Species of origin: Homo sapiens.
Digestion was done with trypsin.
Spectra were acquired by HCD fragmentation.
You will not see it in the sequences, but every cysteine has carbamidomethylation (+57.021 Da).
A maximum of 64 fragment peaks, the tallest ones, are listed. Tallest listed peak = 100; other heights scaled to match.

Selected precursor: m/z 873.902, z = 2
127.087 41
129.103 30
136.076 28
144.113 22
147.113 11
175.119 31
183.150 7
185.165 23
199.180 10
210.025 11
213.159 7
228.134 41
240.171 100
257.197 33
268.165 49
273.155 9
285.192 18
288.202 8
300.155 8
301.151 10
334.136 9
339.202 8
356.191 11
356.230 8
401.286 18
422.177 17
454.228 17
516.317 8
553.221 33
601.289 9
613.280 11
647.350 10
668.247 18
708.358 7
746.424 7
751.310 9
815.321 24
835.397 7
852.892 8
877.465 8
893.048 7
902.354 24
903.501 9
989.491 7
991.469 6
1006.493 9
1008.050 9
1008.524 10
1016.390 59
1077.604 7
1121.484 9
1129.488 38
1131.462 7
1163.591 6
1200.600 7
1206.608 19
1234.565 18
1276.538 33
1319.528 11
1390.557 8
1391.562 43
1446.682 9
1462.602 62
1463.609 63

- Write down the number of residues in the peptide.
  Residues: 14.

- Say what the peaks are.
  144.113 → a1
175.119 → y1
228.134 → int(LN)
257.197 → a2
268.165 → b2-17
285.192 → b2
300.155 → int(IAD)
334.136 → int(ADF)
339.202 → b3-17
356.230 → b3
422.177 → y3
454.228 → b4-17
553.221 → y4
601.289 → b5-17
668.247 → y5
815.321 → y6
902.354 → y7
1016.390 → y8
1129.488 → y9
1276.538 → y10
1391.562 → y11
1462.602 → y12
1463.609 → y12 isotope

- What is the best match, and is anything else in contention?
  [+43.0058]-KIADFLNSFDMSCR 0.99